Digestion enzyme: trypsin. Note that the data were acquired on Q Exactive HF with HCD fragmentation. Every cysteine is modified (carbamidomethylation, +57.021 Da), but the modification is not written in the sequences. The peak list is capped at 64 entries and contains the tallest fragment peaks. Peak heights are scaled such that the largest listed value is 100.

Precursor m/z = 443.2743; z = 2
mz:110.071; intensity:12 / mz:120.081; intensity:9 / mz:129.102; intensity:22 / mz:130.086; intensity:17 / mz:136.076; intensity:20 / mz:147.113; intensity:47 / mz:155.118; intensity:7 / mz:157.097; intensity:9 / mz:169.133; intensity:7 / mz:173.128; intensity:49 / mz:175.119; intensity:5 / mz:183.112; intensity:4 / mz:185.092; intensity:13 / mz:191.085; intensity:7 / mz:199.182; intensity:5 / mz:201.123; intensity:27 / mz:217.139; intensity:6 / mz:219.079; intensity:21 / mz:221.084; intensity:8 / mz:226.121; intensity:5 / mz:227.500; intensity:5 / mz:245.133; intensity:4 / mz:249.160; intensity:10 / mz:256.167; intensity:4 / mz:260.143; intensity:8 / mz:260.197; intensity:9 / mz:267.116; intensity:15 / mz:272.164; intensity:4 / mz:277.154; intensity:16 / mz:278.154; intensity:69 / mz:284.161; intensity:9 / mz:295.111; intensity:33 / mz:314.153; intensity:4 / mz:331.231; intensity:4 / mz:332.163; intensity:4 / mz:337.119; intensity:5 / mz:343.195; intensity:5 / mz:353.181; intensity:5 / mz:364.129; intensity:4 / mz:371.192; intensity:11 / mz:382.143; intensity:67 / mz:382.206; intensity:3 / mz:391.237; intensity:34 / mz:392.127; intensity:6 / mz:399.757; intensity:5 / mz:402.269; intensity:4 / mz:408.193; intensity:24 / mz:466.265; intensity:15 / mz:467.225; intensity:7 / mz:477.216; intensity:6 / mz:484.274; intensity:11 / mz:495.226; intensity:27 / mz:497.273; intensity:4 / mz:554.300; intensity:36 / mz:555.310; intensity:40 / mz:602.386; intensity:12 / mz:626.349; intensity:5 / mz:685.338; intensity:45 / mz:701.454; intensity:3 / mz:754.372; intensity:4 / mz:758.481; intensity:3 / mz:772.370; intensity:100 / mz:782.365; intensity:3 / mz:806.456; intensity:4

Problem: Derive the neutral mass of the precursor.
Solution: In daltons, 884.534, from (m/z − 1.00728) × 2.

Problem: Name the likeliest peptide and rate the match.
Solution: ELQLAALK (99%)

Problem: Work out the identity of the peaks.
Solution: 147.113 = y1 | 260.197 = y2 | 331.231 = y3 | 402.269 = y4 | 371.192 = b3 | 484.274 = b4 | 555.310 = b5 | 626.349 = b6 | 129.102 = y1-H2O | 130.086 = y1-NH3 | 353.181 = b3-H2O | 466.265 = b4-H2O | 343.195 = a3
Probably mixed in: LSMYLMK (2+, m/z 443.23): 201.123 = b2 | 278.154 = y2 | 332.163 = b3 | 391.237 = y3 | 495.226 = b4 | 554.300 = y4 | 685.338 = y5 | 772.370 = y6